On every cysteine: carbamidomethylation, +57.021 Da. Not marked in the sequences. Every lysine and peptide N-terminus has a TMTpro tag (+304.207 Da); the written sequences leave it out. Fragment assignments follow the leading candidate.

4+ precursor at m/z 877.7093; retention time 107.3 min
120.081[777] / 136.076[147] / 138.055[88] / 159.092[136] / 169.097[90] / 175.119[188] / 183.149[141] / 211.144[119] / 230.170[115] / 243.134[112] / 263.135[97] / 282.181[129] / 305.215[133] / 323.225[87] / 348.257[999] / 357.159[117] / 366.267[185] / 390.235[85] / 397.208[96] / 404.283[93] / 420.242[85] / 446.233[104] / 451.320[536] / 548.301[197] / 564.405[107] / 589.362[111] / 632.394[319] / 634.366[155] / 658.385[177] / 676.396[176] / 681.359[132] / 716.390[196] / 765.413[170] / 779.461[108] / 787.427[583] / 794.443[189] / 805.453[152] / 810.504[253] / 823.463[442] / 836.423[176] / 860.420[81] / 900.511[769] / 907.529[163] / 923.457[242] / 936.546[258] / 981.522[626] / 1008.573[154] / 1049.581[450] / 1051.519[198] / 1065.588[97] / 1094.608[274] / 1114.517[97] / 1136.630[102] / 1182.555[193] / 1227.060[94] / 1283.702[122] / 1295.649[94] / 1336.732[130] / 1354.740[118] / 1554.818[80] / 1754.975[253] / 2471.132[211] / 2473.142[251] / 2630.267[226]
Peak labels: 120.081 immonium F | 823.463 b5 | 936.546 b6 | 794.443 y6 | 175.119 y1 | 658.385 b4-H2O | 676.396 b4 | 907.529 y7 | 1008.573 y8 | 805.453 b5-H2O | 136.076 immonium Y | 305.215 intact tag | 681.359 y5 | 1336.732 y11-H2O | 1283.702 y10 | 1354.740 y11 | 589.362 b3 | 1136.630 y9 | 1065.588 b7 | 1554.818 y13
Best match: NGLSFIETSALDSTNVEAAFQTILTEIYR
Conf.: 0.99
Other possibilities: none in contention
Mods: only the fixed ones
Mass error: -0.7 ppm
Explained intensity: 28%
Bonds covered: 14 of 28
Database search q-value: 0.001
Protein's organism: Rattus norvegicus
Observed mass: 3506.808 Da
Order taken from the database: N1-L3, T8-V16, E17-A18, T25-Y28

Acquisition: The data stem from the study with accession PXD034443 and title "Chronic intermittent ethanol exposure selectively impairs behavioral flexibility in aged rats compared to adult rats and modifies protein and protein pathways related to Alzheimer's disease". Taxonomy: Rattus norvegicus. The proteins had been digested by trypsin. MS/MS acquired on Q Exactive HF.